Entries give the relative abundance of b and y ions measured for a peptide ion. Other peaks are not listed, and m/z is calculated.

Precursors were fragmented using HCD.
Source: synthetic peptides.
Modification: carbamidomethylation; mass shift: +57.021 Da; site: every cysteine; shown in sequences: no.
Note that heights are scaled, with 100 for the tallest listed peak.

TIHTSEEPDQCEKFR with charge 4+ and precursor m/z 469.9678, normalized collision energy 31
175.119:11.0% (y1)
215.139:1.5% (b2)
322.187:8.6% (y2)
335.164:2.8% (b6++)
352.198:10.4% (b3)
360.503:38.9% (y8+++)
370.181:2.7% (y5++)
399.685:3.5% (b7++)
434.211:12.4% (y6++)
448.211:2.7% (b8++)
450.282:6.1% (y3)
453.246:6.2% (b4)
491.724:22.7% (y7++)
540.251:100.0% (y8++)
554.911:2.1% (y13+++)
579.325:5.4% (y4)
604.772:1.8% (y9++)
669.320:15.1% (b6)
739.356:8.3% (y5)
798.363:4.5% (b7)
867.414:4.8% (y6)
982.441:6.7% (y7)

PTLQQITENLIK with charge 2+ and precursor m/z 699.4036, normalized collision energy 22
147.113:49.6% (y1)
199.108:52.4% (b2)
260.197:35.6% (y2)
312.192:38.8% (b3)
373.281:11.2% (y3)
440.250:69.2% (b4)
487.324:36.8% (y4)
543.811:8.0% (y9++)
568.309:47.0% (b5)
600.353:48.4% (y10++)
616.366:24.2% (y5)
650.877:16.0% (y11++)
681.393:83.7% (b6)
717.414:100.0% (y6)
782.441:15.0% (b7)
830.498:72.6% (y7)
911.483:17.6% (b8)
958.557:83.4% (y8)
1025.526:12.9% (b9)
1086.615:65.9% (y9)
1138.610:25.9% (b10)
1199.699:43.3% (y10)
1251.694:26.3% (b11)
1300.747:9.5% (y11)

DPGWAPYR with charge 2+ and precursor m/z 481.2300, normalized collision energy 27
175.119:5.5% (y1)
213.087:23.3% (b2)
253.640:0.4% (y4++)
270.108:30.4% (b3)
346.679:1.2% (y5++)
375.190:0.7% (y6++)
423.716:36.3% (y7++)
435.235:50.0% (y3)
456.188:11.4% (b4)
506.272:100.0% (y4)
527.225:10.1% (b5)
624.278:0.3% (b6)
692.352:31.5% (y5)
749.373:55.2% (y6)
846.426:0.8% (y7)

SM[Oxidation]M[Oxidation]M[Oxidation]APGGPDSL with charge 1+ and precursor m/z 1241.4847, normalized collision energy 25
382.110:0.7% (b3)
431.214:1.0% (y4)
488.235:0.8% (y5)
529.146:2.6% (b4)
545.257:0.4% (y6)
600.183:14.6% (b5)
642.309:100.0% (y7)
697.235:1.8% (b6)
713.346:11.8% (y8)
754.257:4.8% (b7)
811.278:12.4% (b8)
860.382:2.8% (y9)
908.331:0.5% (b9)
1007.417:4.7% (y10)
1023.358:3.3% (b10)
1110.390:4.9% (b11)
1154.453:0.3% (y11)

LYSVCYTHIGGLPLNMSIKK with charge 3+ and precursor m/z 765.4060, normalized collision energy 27
147.113:4.5% (y1)
275.208:3.9% (y2)
277.155:20.4% (b2)
364.187:5.8% (b3)
417.249:1.5% (y7++)
465.776:13.7% (y8++)
682.837:1.5% (b12++)
704.411:2.8% (y13++)
720.407:2.3% (y6)
754.935:2.5% (y14++)
836.466:7.9% (y15++)
916.482:28.2% (y16++)
930.544:18.3% (y8)
966.016:14.7% (y17++)
1009.532:100.0% (y18++)
1024.456:2.9% (b8)
1074.553:1.4% (b19++)
1091.063:14.0% (y19++)
1157.671:12.2% (y11)
1251.583:1.9% (b11)
1270.755:1.9% (y12)
1364.667:3.2% (b12)

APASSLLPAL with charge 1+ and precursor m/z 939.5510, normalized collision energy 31
169.097:32.7% (b2)
203.139:3.4% (y2)
240.134:14.4% (b3)
300.192:58.0% (y3)
327.166:18.7% (b4)
413.276:31.5% (y4)
414.198:17.7% (b5)
527.282:100.0% (b6)
640.366:78.2% (b7)
737.419:3.7% (b8)
808.456:5.7% (b9)

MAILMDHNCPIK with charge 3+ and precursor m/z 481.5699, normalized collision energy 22
147.113:4.1% (y1)
203.085:22.8% (b2)
316.165:5.1% (y5++)
316.169:5.1% (b3)
357.250:1.0% (y3)
384.695:1.8% (y6++)
429.253:1.0% (b4)
442.208:3.2% (y7++)
507.728:15.5% (y8++)
517.280:2.0% (y4)
564.270:47.4% (y9++)
620.812:95.8% (y10++)
631.323:2.4% (y5)
656.331:100.0% (y11++)
768.382:2.6% (y6)
883.409:4.3% (y7)
1014.450:5.8% (y8)
1127.534:1.1% (y9)

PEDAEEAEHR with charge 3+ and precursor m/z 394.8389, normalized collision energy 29
156.593:9.9% (y2++)
175.119:79.7% (y1)
256.632:10.1% (y4++)
312.178:100.0% (y2)
342.130:50.5% (b3)
413.167:43.5% (b4)
441.220:64.9% (y3)
512.258:83.6% (y4)
542.209:35.1% (b5)
641.300:56.8% (y5)
770.343:15.1% (y6)
841.380:16.2% (y7)

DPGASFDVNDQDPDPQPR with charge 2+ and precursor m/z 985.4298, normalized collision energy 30
175.119:1.8% (y1)
213.087:7.9% (b2)
270.108:22.2% (b3)
272.172:14.2% (y2)
341.146:17.6% (b4)
400.230:1.0% (y3)
428.178:11.7% (b5)
497.283:100.0% (y4)
575.246:9.8% (b6)
591.263:0.7% (y10++)
612.310:1.5% (y5)
690.273:10.4% (b7)
709.363:41.9% (y6)
789.341:12.3% (b8)
815.361:0.3% (y14++)
824.390:6.2% (y7)
879.390:0.4% (y16++)
903.384:3.1% (b9)
927.916:3.0% (y17++)
952.448:7.0% (y8)
1018.411:2.1% (b10)
1067.475:6.5% (y9)
1146.470:2.8% (b11)
1181.518:16.8% (y10)
1261.497:3.4% (b12)
1280.587:8.4% (y11)
1358.550:1.0% (b13)
1395.614:11.0% (y12)
1473.576:1.2% (b14)
1542.682:7.4% (y13)
1629.714:9.7% (y14)
1698.688:0.4% (b16)
1700.751:1.0% (y15)
1757.773:2.0% (y16)